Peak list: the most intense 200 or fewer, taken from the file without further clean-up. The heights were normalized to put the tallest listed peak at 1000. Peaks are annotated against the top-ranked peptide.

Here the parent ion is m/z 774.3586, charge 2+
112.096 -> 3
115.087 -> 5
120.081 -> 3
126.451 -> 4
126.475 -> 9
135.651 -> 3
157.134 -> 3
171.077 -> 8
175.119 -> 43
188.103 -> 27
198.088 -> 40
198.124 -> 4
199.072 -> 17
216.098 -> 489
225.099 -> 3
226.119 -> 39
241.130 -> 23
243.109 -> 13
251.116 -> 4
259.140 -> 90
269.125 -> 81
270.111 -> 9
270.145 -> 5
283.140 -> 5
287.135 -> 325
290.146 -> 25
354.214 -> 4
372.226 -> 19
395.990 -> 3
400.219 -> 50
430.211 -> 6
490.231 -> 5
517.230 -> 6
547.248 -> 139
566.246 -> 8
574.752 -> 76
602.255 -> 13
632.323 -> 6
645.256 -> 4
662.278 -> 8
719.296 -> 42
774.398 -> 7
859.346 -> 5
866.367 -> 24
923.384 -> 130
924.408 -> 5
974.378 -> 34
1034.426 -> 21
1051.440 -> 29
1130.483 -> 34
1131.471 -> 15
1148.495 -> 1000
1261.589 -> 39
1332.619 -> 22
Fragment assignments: {"175.12": "y1", "290.15": "y2", "490.23": "y4", "547.25": "y5", "662.28": "y6", "719.30": "y7", "866.37": "y8", "923.38": "y9", "1051.44": "y10", "1148.50": "y11", "574.75": "y11++", "1261.59": "y12", "1332.62": "y13", "216.10": "b2", "287.14": "b3", "400.22": "b4", "1034.43": "y10-NH3", "1130.48": "y11-H2O", "1131.47": "y11-NH3", "198.09": "b2-H2O", "199.07": "b2-NH3", "269.13": "b3-H2O", "270.11": "b3-NH3", "188.10": "a2", "259.14": "a3", "372.23": "a4", "198.12": "int(PQ-CO)", "226.12": "int(PQ)", "283.14": "int(PQG)", "430.21": "int(PQGF)", "602.26": "int(PQGFGD)", "120.08": "immonium F"}
Best hit: NTAIPQGFGDGAEDR (very high, 99%)
Modifications: none
Elemental formula: C64H98N20O25
Mass error: +0.9 ppm
Bonds covered: 12 of 14
Measured neutral mass: 1546.703 Da
Specificity: one end was not made by the enzyme
Residues the ladder does not order: N1-T2, A12-E13

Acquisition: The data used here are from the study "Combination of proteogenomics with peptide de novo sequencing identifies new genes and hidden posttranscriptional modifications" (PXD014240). Species of origin: Sordaria macrospora. Conditions of this sample: strain: R19027 (wild type); genotype: wild type; genome: PRJNA391581; material: mycelium; time: 7 days; medium: BMM liquid medium; method: trypsin digestion, pH 8. The protease here was trypsin.